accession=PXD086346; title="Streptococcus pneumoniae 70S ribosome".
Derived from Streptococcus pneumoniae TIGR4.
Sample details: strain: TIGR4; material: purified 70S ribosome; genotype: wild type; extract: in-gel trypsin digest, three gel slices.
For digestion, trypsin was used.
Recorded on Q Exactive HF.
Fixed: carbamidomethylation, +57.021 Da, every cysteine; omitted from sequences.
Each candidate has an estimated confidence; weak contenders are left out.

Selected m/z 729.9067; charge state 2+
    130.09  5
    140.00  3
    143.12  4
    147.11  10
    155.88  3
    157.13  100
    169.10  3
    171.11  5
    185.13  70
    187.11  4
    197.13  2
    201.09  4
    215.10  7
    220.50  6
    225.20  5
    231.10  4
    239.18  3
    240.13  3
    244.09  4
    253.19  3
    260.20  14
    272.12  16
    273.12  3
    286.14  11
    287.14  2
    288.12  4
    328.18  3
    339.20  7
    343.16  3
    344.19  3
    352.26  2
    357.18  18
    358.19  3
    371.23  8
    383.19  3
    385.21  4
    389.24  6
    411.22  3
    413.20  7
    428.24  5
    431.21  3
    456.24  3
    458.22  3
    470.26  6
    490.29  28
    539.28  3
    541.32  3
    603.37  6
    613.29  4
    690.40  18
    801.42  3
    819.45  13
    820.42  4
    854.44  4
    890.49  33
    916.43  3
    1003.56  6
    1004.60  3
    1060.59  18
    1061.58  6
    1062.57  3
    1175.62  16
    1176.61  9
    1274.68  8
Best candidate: AIVDGLAESITELK
Probability: 99%
Mods: none
Formula: C64H111N15O23
Mass error: +0.8 ppm
Share of listed intensity explained: 77%
Backbone bonds with an ion: 12 of 13
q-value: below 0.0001
Precursor neutral mass: 1457.799 Da
Residues the ladder does not order: A1-I2
Peak identities: y(1) (147.11), y(2) (260.20), y(3) (389.24), y(4) (490.29), y(5) (603.37), y(6) (690.40), y(7) (819.45), y(8) (890.49), y(9) (1003.56), y(10) (1060.59), y(11) (1175.62), y(12) (1274.68), b(2) (185.13), b(5) (456.24), y(1)-NH3 (130.09), y(3)-H2O (371.23), y(7)-H2O (801.42), a(2) (157.13), internal GL-CO (143.12), internal GL (171.11), internal AE (201.09), internal VD (215.10), internal TE (231.10), internal VDG (272.12), internal DGL (286.14), internal AES (288.12), internal DGLA (357.18), internal IVDG (385.21), internal ESIT (431.21)